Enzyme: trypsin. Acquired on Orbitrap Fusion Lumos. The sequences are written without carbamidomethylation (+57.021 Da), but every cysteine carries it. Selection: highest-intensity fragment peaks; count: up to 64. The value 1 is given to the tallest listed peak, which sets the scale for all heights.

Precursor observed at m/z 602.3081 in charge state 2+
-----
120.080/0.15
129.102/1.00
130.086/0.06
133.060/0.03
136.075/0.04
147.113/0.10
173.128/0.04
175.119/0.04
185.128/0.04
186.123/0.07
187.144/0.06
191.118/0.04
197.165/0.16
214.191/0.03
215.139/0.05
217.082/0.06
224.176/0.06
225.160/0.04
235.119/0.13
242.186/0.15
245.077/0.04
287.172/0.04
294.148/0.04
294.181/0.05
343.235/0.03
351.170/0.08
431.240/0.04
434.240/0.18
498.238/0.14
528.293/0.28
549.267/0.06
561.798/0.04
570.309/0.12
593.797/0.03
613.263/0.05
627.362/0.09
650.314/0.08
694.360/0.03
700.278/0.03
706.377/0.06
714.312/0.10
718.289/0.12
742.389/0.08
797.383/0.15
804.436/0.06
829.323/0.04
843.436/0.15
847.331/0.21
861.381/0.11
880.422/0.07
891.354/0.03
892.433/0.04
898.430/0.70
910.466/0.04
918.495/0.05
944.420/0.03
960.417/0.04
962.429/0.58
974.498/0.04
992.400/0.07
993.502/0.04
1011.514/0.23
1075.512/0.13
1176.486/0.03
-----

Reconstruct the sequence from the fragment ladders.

At charge 2+, a precursor m/z of 602.3081 gives a neutral mass of 1202.602 Da.

y ladder as read from the C-terminus, with water plus a proton (19.018) as the base:
y1 147.113: +128.095 = K
y2 294.148: +147.035 = M(+15.99)
y3 351.170: +57.022 = G
y4 498.238: +147.068 = F
y5 613.263: +115.025 = D
y6 714.312: +101.049 = T
y7 861.381: +147.069 = F
y8 962.429: +101.048 = T
y9 1075.512: +113.083 = L/I
Last y ion to MH+: 128.10 = K

b series, reading in from the N-terminus, initial value a proton (1.007):
b2 242.186: +241.179 = a gap that could be K + L/I
b3 343.235: +101.049 = T
b? 706.377: +363.142 = a gap of unknown composition
b? 910.466: +204.089 = a gap that could be F + G
Last b -> MH+ - H2O (whole peptide): 275.13 = a gap that could be F + Q, or K + M(+15.99)

Sequence matched: KITFTDFGM(ox)K (theoretical mass 1202.601 Da). The mass differences alone cannot distinguish L from I.

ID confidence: 0.99
Peak annotations: imm F = 120.08, y1-H2O = 129.10, y1-NH3 = 130.09, y1 = 147.11, a2 = 214.19, b2-H2O = 224.18, b2-NH3 = 225.16, b2 = 242.19, b5-H2O^2+ = 287.17, y2 = 294.15, b3 = 343.24, y3 = 351.17, y4-CH4SO = 434.24, y4 = 498.24, y5-CH4SO = 549.27, p-CH4SO^2+ = 570.31, p-NH3^2+ = 593.80, y5 = 613.26, y6-CH4SO = 650.31, b6 = 706.38, y6 = 714.31, y7-CH4SO = 797.38, y7 = 861.38, y8-CH4SO = 898.43, b8 = 910.47, y8-H2O = 944.42, y8 = 962.43, b9-CH4SO = 993.50, y9-CH4SO = 1011.51, y9 = 1075.51